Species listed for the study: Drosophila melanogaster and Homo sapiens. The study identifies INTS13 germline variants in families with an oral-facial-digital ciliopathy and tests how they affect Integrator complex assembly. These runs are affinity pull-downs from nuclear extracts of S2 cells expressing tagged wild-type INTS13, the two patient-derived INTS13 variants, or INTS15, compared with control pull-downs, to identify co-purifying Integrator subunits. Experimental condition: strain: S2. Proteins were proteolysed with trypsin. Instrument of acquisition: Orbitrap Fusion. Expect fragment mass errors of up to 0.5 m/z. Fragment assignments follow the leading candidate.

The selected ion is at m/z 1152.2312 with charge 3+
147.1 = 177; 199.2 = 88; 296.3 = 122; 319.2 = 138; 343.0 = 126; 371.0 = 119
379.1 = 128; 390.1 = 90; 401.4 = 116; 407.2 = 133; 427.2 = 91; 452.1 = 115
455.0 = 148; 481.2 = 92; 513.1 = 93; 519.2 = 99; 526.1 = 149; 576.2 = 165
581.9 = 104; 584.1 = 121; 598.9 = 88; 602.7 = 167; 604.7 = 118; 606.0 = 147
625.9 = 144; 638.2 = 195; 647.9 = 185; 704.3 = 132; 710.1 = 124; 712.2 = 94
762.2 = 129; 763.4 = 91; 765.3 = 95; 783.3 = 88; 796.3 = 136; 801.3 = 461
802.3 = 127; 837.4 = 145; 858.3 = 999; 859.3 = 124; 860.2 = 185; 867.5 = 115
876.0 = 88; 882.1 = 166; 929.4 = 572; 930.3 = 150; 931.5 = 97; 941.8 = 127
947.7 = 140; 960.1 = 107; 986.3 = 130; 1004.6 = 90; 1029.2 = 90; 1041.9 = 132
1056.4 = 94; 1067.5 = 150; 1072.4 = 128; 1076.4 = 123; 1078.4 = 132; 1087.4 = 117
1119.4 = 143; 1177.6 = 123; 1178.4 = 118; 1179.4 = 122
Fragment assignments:
m/z 147.1: y1 +K
m/z 319.2: y3 +TA
m/z 519.2: y5 +TV
m/z 576.2: y6 +G
m/z 704.3: y8 +GA
m/z 801.3: y9 +P
m/z 858.3: y10 +G
m/z 929.4: y11 +A
m/z 1076.4: y12 +F
m/z 1177.6: y13 +T
m/z 1056.4: y22++
m/z 882.1: b8
m/z 1029.2: b9 +F
m/z 783.3: y9-H2O
m/z 802.3: y9 iso1
m/z 859.3: y10 iso1
m/z 930.3: y11 iso1
Rank 1: SDYNSVESFGC(cam)PLPVVVNEALTFAGPGAGTVTAK
Estimated confidence: 90%
Monoisotopic mass: 3453.6762 Da | Precursor mass error: -1.3 ppm | Share of listed intensity explained: 40% | Bonds covered: 13 of 33 | Source protein: Nuclear pore complex protein Nup133 (Nup133, Q9VCW3) | Position in protein: 76-109 | Taxon: Drosophila melanogaster